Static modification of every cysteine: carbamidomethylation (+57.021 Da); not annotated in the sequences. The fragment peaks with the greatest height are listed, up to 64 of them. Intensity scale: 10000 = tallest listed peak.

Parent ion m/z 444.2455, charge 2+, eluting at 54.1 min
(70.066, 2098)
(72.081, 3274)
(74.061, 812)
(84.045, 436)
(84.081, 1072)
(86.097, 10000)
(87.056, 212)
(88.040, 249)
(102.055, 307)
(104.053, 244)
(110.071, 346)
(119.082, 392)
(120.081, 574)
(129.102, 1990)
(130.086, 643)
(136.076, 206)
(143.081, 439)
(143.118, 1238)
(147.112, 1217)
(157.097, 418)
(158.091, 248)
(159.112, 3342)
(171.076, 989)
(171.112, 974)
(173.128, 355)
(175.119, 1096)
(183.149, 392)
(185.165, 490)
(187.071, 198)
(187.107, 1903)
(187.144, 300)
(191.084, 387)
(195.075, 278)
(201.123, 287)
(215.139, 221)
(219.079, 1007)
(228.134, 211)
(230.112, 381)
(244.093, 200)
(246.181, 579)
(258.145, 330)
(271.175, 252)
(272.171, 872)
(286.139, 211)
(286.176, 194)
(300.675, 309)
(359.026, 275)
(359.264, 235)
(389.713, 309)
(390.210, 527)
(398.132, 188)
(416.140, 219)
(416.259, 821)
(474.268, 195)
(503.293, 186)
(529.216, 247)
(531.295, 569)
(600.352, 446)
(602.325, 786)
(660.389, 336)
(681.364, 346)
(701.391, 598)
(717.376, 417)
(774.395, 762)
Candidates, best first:
1. LGGEGDLVK | 0.99
Mods: none
Monoisotopic mass: 886.4760 Da
Mass error: +0.5 ppm
Bonds covered: 6 of 8
Neutral mass: 886.476 Da
Order taken from the database: E4-D6
Explained peaks:
(70.066, 2098) <?>
(72.081, 3274) <imm. V>
(74.061, 812) <?>
(84.045, 436) <imm. E-H2O>
(84.081, 1072) <imm. K-NH3>
(86.097, 10000) <imm. L/I>
(87.056, 212) <?>
(88.040, 249) <imm. D>
(102.055, 307) <imm. E>
(104.053, 244) <?>
(110.071, 346) <?>
(119.082, 392) <?>
(120.081, 574) <?>
(129.102, 1990) <y1-H2O>
(130.086, 643) <y1-NH3>
(136.076, 206) <?>
(143.081, 439) <?>
(143.118, 1238) <a2>
(147.112, 1217) <y1>
(157.097, 418) <?>
(158.091, 248) <?>
(159.112, 3342) <?>
(171.076, 989) <?>
(171.112, 974) <b2>
(173.128, 355) <?>
(175.119, 1096) <?>
(183.149, 392) <?>
(185.165, 490) <?>
(187.071, 198) <?>
(187.107, 1903) <?>
(187.144, 300) <?>
(191.084, 387) <?>
(195.075, 278) <?>
(201.123, 287) <?>
(215.139, 221) <?>
(219.079, 1007) <?>
(228.134, 211) <b3>
(230.112, 381) <?>
(244.093, 200) <internal GGE>
(246.181, 579) <y2>
(258.145, 330) <?>
(271.175, 252) <?>
(272.171, 872) <?>
(286.139, 211) <internal GDL>
(286.176, 194) <?>
(300.675, 309) <?>
(359.026, 275) <?>
(359.264, 235) <y3>
(389.713, 309) <?>
(390.210, 527) <?>
(398.132, 188) <?>
(416.140, 219) <?>
(416.259, 821) <?>
(474.268, 195) <?>
(503.293, 186) <?>
(529.216, 247) <?>
(531.295, 569) <?>
(600.352, 446) <?>
(602.325, 786) <?>
(660.389, 336) <?>
(681.364, 346) <?>
(701.391, 598) <?>
(717.376, 417) <y7>
(774.395, 762) <y8>

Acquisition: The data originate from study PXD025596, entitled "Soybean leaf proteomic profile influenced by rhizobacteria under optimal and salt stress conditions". Organism: Glycine max. Cleavage enzyme: trypsin. What were the spectra measured on? Q Exactive HF.